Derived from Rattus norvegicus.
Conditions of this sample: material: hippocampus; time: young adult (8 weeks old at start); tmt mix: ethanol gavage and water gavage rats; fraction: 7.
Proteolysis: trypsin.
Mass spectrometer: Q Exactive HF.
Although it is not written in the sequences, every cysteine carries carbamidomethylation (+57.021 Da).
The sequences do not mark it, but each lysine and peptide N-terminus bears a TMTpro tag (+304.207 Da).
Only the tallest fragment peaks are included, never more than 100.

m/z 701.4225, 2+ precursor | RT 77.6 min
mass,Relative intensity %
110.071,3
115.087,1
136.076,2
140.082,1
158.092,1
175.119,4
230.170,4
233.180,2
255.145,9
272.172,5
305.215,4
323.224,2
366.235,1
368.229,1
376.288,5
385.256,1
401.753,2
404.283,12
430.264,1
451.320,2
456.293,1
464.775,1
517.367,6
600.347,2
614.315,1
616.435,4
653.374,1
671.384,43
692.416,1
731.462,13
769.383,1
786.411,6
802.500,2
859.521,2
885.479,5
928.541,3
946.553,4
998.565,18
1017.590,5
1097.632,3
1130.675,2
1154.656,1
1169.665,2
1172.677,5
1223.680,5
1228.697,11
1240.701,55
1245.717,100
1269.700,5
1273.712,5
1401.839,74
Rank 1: VLVDAGSALPR
Estimated confidence: 99%
Other possibilities: none close
PTMs: only the fixed ones
Monoisotopic mass: 1400.8312 Da
Matched intensity: 52%
Bonds covered: 10 of 10
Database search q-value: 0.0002
Source protein: Family with sequence similarity 120 member C (Fam120c, A0A8I6A052)
Protein positions: 252-262
Neutral mass: 1400.830 Da
Fragment matches:
m/z 175.119: y1
m/z 272.172: y2
m/z 385.256: y3
m/z 456.293: y4
m/z 600.347: y6
m/z 671.384: y7
m/z 786.411: y8
m/z 885.479: y9
m/z 998.565: y10
m/z 404.283: b1
m/z 517.367: b2
m/z 616.435: b3
m/z 731.462: b4
m/z 802.500: b5
m/z 859.521: b6
m/z 946.553: b7
m/z 1017.590: b8
m/z 1130.675: b9
m/z 158.092: y1-NH3
m/z 255.145: y2-NH3
m/z 368.229: y3-NH3
m/z 653.374: y7-H2O
m/z 769.383: y8-NH3
m/z 928.541: b7-H2O
m/z 376.288: a1
m/z 692.416: parent-H2O^2+
m/z 1401.839: parent
m/z 305.215: cleaved tag